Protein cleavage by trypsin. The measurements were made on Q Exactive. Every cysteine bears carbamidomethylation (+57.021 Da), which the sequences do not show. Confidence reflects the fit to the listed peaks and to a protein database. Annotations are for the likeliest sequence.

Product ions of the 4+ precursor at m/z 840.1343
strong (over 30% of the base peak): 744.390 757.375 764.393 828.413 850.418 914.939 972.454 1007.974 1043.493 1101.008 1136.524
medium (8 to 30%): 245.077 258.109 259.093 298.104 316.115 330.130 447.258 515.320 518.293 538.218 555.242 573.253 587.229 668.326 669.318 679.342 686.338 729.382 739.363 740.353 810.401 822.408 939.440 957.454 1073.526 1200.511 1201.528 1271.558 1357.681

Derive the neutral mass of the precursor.
Multiplying (m/z − 1.00728) by 4 gives a neutral mass of 3356.508 Da.

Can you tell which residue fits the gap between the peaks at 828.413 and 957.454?
Observed difference: 129.041. Matching residue: glutamate (E). Residue mass: 129.043.

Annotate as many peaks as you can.
447.258 is y4 | 518.293 is y5 +A | 744.390 is y7 +PE | 1357.681 is y13 | 679.342 is y13++ | 764.393 is y15++ +AV | 850.418 is y17++ +GD | 914.939 is y18++ +E | 972.454 is y19++ +D | 1007.974 is y20++ +A | 1043.493 is y21++ +A | 1101.008 is y22++ +D | 1136.524 is y23++ +A | 573.253 is b5 | 686.338 is b6 +L | 757.375 is b7 +A | 828.413 is b8 +A | 957.454 is b9 +E | 555.242 is b5-H2O | 668.326 is b6-H2O | 739.363 is b7-H2O | 740.353 is b7-NH3 | 810.401 is b8-H2O | 939.440 is b9-H2O | 729.382 is a7 | 245.077 is DE internal | 258.109 is ADA internal | 259.093 is EE internal | 298.104 is EAD-H2O internal | 316.115 is EAD internal | 330.130 is AEE internal

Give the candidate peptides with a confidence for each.
QVDETLAAEEADAADEGDAVGEVGRDPEAGKDK
Confidence: 99%